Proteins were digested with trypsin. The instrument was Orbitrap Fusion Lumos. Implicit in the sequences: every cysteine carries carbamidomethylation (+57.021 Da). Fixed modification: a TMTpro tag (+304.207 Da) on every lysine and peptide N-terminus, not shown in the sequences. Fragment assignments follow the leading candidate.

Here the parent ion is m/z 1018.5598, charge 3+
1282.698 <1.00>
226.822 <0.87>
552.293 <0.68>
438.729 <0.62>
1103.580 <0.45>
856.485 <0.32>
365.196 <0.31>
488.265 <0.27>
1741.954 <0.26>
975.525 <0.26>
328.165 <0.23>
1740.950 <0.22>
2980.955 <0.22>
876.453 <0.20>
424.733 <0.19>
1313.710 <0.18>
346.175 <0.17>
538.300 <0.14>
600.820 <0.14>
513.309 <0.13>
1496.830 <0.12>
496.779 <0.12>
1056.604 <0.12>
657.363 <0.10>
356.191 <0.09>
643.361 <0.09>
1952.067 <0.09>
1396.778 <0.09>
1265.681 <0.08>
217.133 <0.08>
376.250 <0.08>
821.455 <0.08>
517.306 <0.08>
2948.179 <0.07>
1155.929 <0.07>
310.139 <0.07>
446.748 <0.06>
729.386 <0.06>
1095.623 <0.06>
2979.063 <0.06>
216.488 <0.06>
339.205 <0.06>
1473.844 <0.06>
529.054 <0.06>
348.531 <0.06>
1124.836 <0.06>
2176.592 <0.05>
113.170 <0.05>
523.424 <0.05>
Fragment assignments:
y4 517.31
y7 +PLE 856.49
y9 +TV 1056.60
y11 +PE 1282.70
y13 +TL 1496.83
y15 +PF 1740.95
b1 +A 376.25
b2 +H 513.31
b4 +SE 729.39
b4++ 365.20
b5 +F 876.45
b5++ 438.73
b6 +V 975.53
b6++ 488.27
b7 +Q 1103.58
b7++ 552.29
b8++ +P 600.82
b9 +L 1313.71
b9++ 657.36
y11-NH3 1265.68
b4-H2O++ 356.19
int PFT-H2O 328.17
int QPL 339.21
int PFT 346.18
y15 13C 1741.95
Candidates, best first:
1) AHSEFVQPLPFTLPETVPLETLQR, probability 0.99
Modifications: only the fixed ones; Elemental formula: C135[13C]7H222N32[15N]2O40; Monoisotopic mass: 3052.6558 Da; Share of listed intensity explained: 69%; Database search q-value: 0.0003; Neutral mass: 3052.658 Da; Order not fixed by the main ion series: S3-E4, P10-F11, T12-L13, P14-E15, T16-V17, P18-E20, T21-R24